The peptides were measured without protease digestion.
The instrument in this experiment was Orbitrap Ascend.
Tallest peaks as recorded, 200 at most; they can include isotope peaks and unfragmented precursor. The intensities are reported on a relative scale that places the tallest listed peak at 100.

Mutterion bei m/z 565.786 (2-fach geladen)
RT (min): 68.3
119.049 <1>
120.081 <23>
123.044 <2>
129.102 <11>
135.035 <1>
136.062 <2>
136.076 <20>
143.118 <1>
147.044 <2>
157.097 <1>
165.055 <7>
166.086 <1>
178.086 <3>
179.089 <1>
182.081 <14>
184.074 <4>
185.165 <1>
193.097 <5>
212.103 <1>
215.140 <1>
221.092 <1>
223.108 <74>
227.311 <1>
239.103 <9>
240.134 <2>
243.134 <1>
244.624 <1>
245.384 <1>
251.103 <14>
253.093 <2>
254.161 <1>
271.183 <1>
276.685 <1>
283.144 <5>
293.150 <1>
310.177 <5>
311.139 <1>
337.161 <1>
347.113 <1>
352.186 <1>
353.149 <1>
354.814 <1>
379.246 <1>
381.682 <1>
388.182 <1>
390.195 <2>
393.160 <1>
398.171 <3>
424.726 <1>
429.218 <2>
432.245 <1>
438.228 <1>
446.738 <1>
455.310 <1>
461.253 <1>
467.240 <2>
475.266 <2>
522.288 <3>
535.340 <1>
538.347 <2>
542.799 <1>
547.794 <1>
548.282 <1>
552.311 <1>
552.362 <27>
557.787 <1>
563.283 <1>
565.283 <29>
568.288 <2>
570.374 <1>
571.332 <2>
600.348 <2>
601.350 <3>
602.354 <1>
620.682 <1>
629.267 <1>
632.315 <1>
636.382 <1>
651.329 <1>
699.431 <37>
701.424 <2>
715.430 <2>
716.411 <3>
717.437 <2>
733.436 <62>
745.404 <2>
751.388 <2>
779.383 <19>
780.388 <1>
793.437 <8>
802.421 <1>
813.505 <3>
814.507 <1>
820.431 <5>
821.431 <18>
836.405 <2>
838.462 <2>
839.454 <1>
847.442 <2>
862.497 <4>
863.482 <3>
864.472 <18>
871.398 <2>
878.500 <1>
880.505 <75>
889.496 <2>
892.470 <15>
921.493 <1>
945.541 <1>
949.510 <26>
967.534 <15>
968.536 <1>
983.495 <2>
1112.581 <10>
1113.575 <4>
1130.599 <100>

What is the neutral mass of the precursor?
1129.557 Da. Working: subtract the proton mass 1.00728 from the m/z, then multiply by 2.

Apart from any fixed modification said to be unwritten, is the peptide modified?
None.

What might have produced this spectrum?
FYRTPNLGY [99%]

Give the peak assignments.
mz,ion
120.081,immonium F
136.076,immonium Y
779.383,b6
864.472,a7
892.470,b7
182.081,y1
239.103,y2
283.144,a2
820.431,y7
467.240,b3
751.388,a6
568.288,b4
390.195,b6++
983.495,y8
802.421,y7-H2O
352.186,y3
311.139,b2
446.738,b7++
381.682,b6-NH3++
221.092,y2-H2O
563.283,y5
438.228,b7-NH3++
780.388,b6 isotope
Likely co-fragmented peptide: SYFPRGLKY/2 at m/z 565.80, with b2 251.103, y2 310.177, b3 398.171, y5 636.382, b5 651.329, y6 733.436, b7 821.431, y7 880.505